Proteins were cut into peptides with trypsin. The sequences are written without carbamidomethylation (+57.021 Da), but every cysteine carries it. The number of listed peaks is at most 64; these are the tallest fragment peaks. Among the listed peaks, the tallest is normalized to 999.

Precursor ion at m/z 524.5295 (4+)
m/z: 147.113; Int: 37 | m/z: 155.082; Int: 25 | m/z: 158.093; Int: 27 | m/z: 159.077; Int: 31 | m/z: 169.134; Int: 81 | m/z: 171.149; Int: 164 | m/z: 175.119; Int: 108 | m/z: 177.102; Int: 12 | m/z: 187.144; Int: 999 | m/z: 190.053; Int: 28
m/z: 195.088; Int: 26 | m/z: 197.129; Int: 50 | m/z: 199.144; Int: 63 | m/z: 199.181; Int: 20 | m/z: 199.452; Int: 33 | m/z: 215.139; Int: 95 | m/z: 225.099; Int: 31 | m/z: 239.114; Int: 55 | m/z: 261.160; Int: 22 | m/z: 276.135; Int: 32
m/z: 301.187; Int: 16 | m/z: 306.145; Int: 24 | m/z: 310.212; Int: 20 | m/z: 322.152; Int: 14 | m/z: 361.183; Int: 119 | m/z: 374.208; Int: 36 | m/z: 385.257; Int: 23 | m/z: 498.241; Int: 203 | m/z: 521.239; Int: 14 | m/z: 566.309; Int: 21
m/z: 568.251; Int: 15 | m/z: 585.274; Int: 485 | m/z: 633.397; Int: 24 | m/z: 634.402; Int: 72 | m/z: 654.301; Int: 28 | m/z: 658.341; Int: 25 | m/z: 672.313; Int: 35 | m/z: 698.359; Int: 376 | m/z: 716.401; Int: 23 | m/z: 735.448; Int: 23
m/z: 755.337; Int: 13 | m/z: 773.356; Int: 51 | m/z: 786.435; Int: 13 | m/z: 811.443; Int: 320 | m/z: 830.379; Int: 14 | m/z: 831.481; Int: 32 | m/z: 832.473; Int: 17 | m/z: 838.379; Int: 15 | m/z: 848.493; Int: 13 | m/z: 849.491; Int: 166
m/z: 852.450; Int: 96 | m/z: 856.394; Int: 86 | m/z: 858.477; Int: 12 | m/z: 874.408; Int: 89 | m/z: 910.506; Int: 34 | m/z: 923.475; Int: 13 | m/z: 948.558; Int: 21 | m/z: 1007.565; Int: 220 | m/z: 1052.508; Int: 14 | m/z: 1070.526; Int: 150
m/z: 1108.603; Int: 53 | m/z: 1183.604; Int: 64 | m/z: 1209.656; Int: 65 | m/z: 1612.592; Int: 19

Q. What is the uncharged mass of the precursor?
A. First m/z − 1.00728, then × 4: 2094.089 Da.

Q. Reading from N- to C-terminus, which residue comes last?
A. Arginine [R].

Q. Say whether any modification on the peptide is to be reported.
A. None.

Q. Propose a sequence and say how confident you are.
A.
* TITGFQTHTTPVLLSHGER 0.99

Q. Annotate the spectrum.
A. y1 at 175.119, y3 at 361.183, y4 at 498.241, y5 at 585.274, y6 at 698.359, y7 at 811.443, y8 at 910.506, y9 at 1007.565, y10 at 1108.603, y11 at 1209.656, b2 at 215.139, y1-NH3 at 158.093, y5-NH3 at 568.251, b2-H2O at 197.129, b10-H2O at 1070.526, a2 at 187.144, int. TG at 159.077, int. HG at 195.088, int. SH at 225.099, int. TH at 239.114, int. FQ at 276.135, int. TGF at 306.145, int. PVL at 310.212

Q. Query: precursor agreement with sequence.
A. Theoretical m/z = 524.5287, thus error = +1.5 ppm.